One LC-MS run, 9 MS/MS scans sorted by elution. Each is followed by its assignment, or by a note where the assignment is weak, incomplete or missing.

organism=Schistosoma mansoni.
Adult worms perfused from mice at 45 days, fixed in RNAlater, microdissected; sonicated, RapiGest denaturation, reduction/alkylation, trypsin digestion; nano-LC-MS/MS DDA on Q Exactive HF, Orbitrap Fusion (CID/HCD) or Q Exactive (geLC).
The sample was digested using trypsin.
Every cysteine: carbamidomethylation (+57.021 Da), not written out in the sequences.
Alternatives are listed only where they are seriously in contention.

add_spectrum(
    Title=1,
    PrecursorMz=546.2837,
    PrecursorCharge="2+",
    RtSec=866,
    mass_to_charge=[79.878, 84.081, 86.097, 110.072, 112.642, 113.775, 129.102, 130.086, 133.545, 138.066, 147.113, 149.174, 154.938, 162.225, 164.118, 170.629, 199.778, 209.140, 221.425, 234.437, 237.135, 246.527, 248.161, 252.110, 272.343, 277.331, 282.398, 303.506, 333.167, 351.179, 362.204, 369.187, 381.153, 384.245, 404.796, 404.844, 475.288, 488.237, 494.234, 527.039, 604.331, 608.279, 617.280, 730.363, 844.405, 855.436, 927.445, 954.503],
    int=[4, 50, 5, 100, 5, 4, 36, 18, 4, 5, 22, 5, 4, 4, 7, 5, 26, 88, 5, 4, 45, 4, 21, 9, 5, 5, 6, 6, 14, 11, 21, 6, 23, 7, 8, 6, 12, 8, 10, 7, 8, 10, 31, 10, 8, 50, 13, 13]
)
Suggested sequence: HVNHEINTK 0.99
Cleavages seen: 8 of 8
Stretches of unproven order: none
Peak assignments: [(147.113, "y1"), (248.161, "y2"), (362.204, "y3"), (475.288, "y4"), (604.331, "y5"), (855.436, "y7"), (954.503, "y8"), (237.135, "b2"), (351.179, "b3"), (488.237, "b4"), (617.280, "b5"), (730.363, "b6"), (844.405, "b7"), (129.102, "y1-H2O"), (130.086, "y1-NH3"), (333.167, "b3-H2O"), (927.445, "b8-H2O"), (209.140, "a2"), (252.110, "internal NH"), (381.153, "internal NHE"), (494.234, "internal NHEI"), (84.081, "immonium K-NH3"), (86.097, "immonium L/I"), (110.072, "immonium H")]

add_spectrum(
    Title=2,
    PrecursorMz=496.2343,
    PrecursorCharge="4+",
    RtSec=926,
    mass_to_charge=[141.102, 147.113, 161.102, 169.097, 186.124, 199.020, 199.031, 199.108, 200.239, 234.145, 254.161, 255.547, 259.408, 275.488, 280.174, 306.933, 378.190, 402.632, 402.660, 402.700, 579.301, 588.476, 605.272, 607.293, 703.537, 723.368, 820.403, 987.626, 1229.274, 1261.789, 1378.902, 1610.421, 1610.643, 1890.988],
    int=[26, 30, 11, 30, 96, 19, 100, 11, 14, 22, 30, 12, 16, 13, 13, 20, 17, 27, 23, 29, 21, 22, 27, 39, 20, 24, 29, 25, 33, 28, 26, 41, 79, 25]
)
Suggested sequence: NVSERPHPTGQSSSM[Oxidation]HSK 0.60; or other 0.40
Peak assignments: [(147.113, "y1"), (234.145, "y2"), (605.272, "y5"), (820.403, "b7"), (186.124, "a2")]

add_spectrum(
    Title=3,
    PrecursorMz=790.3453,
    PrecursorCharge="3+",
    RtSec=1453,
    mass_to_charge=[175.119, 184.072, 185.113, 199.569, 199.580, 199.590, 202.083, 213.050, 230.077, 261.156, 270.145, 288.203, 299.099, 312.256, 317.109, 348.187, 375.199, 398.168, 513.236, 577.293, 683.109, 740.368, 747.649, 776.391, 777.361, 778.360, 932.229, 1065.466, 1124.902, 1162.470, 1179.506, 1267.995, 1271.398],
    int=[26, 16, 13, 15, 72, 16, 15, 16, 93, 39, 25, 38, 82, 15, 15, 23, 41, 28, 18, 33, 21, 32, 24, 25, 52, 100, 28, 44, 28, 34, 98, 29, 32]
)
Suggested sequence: NDSVEGEDATTEESKESSVNGGK 0.60; or other 0.40
Peak assignments: [(261.156, "y3"), (375.199, "y4"), (230.077, "b2"), (317.109, "b3"), (213.050, "b2-NH3"), (299.099, "b3-H2O"), (398.168, "b4-H2O"), (202.083, "a2")]

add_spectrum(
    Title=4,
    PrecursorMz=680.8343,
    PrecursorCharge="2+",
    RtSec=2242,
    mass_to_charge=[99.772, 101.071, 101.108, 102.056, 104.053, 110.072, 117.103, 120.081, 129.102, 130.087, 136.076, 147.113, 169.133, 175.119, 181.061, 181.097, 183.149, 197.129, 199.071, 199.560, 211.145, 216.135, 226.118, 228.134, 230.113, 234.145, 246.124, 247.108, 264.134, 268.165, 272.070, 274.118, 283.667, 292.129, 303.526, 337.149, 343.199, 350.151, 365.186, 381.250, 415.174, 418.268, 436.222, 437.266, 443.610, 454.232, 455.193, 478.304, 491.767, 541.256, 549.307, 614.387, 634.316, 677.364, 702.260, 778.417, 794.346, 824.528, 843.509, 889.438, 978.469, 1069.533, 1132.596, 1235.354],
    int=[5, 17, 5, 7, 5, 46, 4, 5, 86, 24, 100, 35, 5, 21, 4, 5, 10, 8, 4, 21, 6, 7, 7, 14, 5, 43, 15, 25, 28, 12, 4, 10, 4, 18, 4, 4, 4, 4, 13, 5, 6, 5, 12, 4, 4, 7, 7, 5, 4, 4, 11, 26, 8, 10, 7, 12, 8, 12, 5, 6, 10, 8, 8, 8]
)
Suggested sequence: QYYQTQLAMSK 0.99
Cleavages seen: 9 of 10
Stretches of unproven order: Q1-Y2
Peak assignments: [(147.113, "y1"), (234.145, "y2"), (365.186, "y3"), (436.222, "y4"), (549.307, "y5"), (677.364, "y6"), (778.417, "y7"), (1069.533, "y9"), (292.129, "b2"), (455.193, "b3"), (129.102, "y1-H2O"), (130.087, "y1-NH3"), (216.135, "y2-H2O"), (889.438, "y8-NH3"), (274.118, "b2-H2O"), (794.346, "b6-H2O"), (978.469, "b8-H2O"), (101.071, "a1"), (264.134, "a2"), (230.113, "internal QT"), (343.199, "internal TQL"), (101.108, "immonium K"), (104.053, "immonium M"), (136.076, "immonium Y")]

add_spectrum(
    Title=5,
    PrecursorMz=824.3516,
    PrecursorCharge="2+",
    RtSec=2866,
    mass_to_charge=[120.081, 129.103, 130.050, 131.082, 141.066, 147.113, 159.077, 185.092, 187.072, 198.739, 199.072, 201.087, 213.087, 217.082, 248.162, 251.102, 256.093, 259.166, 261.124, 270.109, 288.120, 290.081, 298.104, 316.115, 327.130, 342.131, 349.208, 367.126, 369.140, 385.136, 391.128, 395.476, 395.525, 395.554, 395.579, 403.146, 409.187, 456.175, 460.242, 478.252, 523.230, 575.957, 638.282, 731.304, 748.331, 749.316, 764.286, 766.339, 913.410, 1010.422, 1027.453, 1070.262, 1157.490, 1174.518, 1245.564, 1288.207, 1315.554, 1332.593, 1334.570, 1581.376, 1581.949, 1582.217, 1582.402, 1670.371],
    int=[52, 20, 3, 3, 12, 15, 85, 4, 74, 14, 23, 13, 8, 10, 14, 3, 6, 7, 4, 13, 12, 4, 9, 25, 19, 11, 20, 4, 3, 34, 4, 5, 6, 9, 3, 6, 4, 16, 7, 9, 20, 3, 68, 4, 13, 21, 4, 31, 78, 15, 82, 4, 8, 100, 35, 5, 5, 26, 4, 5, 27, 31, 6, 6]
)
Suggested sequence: DAESAFNFQCETTK 0.99
Cleavages seen: 12 of 13
Stretches of unproven order: D1-A2
Peak assignments: [(147.113, "y1"), (248.162, "y2"), (349.208, "y3"), (478.252, "y4"), (638.282, "y5"), (766.339, "y6"), (913.410, "y7"), (1027.453, "y8"), (1174.518, "y9"), (1245.564, "y10"), (1332.593, "y11"), (187.072, "b2"), (316.115, "b3"), (403.146, "b4"), (1010.422, "b9"), (129.103, "y1-H2O"), (460.242, "y4-H2O"), (748.331, "y6-H2O"), (749.316, "y6-NH3"), (1157.490, "y9-NH3"), (1315.554, "y11-NH3"), (298.104, "b3-H2O"), (385.136, "b4-H2O"), (456.175, "b5-H2O"), (159.077, "a2"), (288.120, "a3"), (199.072, "internal ES-H2O"), (201.087, "internal AE"), (217.082, "internal ES"), (290.081, "internal CE"), (391.128, "internal CET"), (409.187, "internal FNF"), (120.081, "immonium F")]

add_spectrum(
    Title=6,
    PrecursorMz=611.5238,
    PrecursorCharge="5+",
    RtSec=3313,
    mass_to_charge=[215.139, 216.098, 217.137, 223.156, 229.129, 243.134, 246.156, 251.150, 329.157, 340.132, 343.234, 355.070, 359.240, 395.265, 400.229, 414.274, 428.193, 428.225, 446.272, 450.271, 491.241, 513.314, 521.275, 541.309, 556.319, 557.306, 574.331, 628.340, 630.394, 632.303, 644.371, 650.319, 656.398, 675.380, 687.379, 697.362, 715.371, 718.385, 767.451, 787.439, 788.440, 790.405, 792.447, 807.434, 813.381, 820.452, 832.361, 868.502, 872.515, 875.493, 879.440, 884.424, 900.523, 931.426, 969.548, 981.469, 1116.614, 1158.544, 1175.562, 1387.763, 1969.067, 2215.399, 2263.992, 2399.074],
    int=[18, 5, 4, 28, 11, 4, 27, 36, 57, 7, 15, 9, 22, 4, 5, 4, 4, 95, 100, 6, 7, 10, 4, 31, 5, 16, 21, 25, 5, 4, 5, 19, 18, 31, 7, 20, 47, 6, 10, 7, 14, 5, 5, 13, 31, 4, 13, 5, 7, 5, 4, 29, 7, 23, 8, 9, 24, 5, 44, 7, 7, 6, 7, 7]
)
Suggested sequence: RGDVLSSWAGIRPLVRDPNSSDTQSIAR 0.90
Cleavages seen: 13 of 27
Stretches of unproven order: R1-D3, A9-D17, P18-S21, A27-R28
Peak assignments: [(246.156, "y2"), (359.240, "y3"), (446.272, "y4"), (574.331, "y5"), (675.380, "y6"), (790.405, "y7"), (1175.562, "y11"), (718.385, "y20 3+"), (329.157, "b3"), (428.225, "b4"), (541.309, "b5"), (628.340, "b6"), (715.371, "b7"), (229.129, "y2-NH3"), (556.319, "y5-H2O"), (557.306, "y5-NH3"), (1158.544, "y11-NH3"), (697.362, "b7-H2O"), (884.424, "b8-NH3"), (400.229, "a4"), (513.314, "a5"), (687.379, "a7"), (216.098, "internal QS")]

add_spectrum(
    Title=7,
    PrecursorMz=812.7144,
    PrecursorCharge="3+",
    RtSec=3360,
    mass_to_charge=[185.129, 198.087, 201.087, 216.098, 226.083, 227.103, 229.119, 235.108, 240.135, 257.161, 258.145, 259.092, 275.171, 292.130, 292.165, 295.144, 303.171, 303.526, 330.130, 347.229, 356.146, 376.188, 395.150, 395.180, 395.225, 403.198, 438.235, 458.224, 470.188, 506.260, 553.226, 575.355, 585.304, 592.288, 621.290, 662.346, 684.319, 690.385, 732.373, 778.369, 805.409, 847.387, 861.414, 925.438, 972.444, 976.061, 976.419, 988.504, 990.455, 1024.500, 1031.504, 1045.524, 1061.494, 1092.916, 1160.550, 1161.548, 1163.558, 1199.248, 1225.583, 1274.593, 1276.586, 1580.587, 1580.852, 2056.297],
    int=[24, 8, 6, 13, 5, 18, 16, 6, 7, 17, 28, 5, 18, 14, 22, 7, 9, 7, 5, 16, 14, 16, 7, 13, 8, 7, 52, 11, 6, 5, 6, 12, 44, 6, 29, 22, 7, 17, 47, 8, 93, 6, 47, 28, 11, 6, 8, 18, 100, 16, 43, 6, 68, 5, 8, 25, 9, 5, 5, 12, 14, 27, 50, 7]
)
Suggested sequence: LAYKVDDPEENTAEEFFYQK 0.99
Cleavages seen: 14 of 19
Stretches of unproven order: L1-A2, Y3-V5, P8-E9, Q19-K20
Peak assignments: [(275.171, "y2"), (438.235, "y3"), (585.304, "y4"), (732.373, "y5"), (861.414, "y6"), (990.455, "y7"), (1061.494, "y8"), (1276.586, "y10"), (185.129, "b2"), (575.355, "b5"), (690.385, "b6"), (805.409, "b7"), (1031.504, "b9"), (1160.550, "b10"), (1274.593, "b11"), (257.161, "y2-H2O"), (258.145, "y2-NH3"), (972.444, "y7-H2O"), (198.087, "internal NT-H2O"), (201.087, "internal AE"), (216.098, "internal NT"), (227.103, "internal PE"), (235.108, "internal AY"), (259.092, "internal EE"), (292.130, "internal YQ"), (292.165, "internal YK"), (295.144, "internal FF"), (330.130, "internal VDD"), (356.146, "internal PEE"), (458.224, "internal KVDD"), (470.188, "internal PEEN"), (506.260, "internal YKVD"), (553.226, "internal EEFF")]
Likely interfering peptide: TFNTHVFWSIGCR (2+, m/z 812.89): y5 592.288, y6 778.369, y7 925.438, y8 1024.500

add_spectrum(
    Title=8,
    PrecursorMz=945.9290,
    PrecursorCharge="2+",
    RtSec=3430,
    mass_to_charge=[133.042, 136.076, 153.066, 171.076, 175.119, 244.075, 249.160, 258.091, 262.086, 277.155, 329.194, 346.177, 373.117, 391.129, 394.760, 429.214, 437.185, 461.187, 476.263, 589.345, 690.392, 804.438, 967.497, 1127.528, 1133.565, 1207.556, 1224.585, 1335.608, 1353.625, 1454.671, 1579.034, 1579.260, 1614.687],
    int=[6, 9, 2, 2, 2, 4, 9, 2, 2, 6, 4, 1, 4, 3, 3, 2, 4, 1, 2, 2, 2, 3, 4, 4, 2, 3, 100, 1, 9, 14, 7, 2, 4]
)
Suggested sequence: LYCTEPCYNTLFGPR 0.99
Cleavages seen: 12 of 14
Stretches of unproven order: L1-Y2, G13-P14
Peak assignments: [(175.119, "y1"), (329.194, "y3"), (476.263, "y4"), (589.345, "y5"), (690.392, "y6"), (804.438, "y7"), (967.497, "y8"), (1127.528, "y9"), (1224.585, "y10"), (1353.625, "y11"), (1454.671, "y12"), (1614.687, "y13"), (277.155, "b2"), (437.185, "b3"), (1207.556, "y10-NH3"), (1335.608, "y11-H2O"), (249.160, "a2"), (244.075, "internal CT-H2O"), (258.091, "internal PC"), (262.086, "internal CT"), (373.117, "internal CTE-H2O"), (391.129, "internal CTE"), (133.042, "immonium C(cam)"), (136.076, "immonium Y")]

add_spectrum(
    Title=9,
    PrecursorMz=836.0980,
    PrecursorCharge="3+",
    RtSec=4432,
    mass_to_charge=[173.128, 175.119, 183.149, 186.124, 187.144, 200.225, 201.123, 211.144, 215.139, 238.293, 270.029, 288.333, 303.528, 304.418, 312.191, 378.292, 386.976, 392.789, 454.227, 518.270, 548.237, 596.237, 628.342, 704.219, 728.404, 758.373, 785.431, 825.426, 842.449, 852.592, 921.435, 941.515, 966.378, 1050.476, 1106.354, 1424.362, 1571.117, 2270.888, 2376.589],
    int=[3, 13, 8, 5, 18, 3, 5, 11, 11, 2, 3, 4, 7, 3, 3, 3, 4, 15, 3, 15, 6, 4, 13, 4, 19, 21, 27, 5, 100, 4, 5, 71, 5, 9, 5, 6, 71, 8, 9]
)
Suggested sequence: TLPIFVDADYESTIVGGPIGGQTR 0.90
Cleavages seen: 8 of 23
Stretches of unproven order: T1-L2, I4-I14, P18-I19, G20-T23
Peak assignments: [(175.119, "y1"), (518.270, "y5"), (728.404, "y7"), (785.431, "y8"), (842.449, "y9"), (941.515, "y10"), (215.139, "b2"), (312.191, "b3"), (187.144, "a2"), (183.149, "internal LP-CO"), (211.144, "internal LP")]